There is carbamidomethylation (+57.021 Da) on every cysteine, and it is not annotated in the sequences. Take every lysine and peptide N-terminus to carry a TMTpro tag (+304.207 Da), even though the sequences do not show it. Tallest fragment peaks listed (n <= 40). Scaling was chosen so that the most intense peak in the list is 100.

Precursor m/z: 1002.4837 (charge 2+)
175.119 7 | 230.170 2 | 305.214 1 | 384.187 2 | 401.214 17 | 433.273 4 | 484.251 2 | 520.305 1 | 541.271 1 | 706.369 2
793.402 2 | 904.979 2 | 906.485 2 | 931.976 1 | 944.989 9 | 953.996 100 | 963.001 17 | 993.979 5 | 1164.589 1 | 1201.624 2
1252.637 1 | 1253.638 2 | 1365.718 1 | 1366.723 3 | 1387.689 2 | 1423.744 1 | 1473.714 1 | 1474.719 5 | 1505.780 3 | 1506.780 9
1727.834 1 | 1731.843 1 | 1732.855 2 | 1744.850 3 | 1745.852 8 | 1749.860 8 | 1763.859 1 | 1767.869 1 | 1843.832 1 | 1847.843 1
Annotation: 401.214 (y3), 175.119 (y1), 993.979 (prec-NH3^2), 433.273 (b1), 1505.780 (b13-H3PO4), 706.369 (b4), 793.402 (b5), 906.485 (b6), 1253.638 (b10 isotope), 384.187 (y3-NH3), 484.251 (y4-H3PO4), 1365.718 (b11), 1473.714 (y15-H3PO4), 541.271 (y5-H3PO4), 520.305 (b2), 1252.637 (b10), 305.214 (whole tag)
Possible identities: {"QSGESLSSTALGT[+79.9663]PER": "very strong, 99%"}
Chemical formula: C73[13C]7H136N21[15N]2O34P
Calculated monoisotopic mass: 2002.9533 Da
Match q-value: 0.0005
Organism: Homo sapiens
Precursor neutral mass: 2002.953 Da

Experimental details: In terms of species, the sample is from Homo sapiens. SDS lysis, reduction/alkylation, methanol/chloroform precipitation, Lys-C/trypsin digestion, Fe-NTA phosphopeptide enrichment, TMTpro 18plex labelling, high-pH reversed-phase fractionation into 24 fractions, LC-MS/MS on Orbitrap Ascend. Recorded for this sample: run type: fraction series; extract: Fe-NTA phosphopeptide enrichment; fraction: 19. Proteolytic enzyme: trypsin. Setup: Orbitrap Ascend, HCD.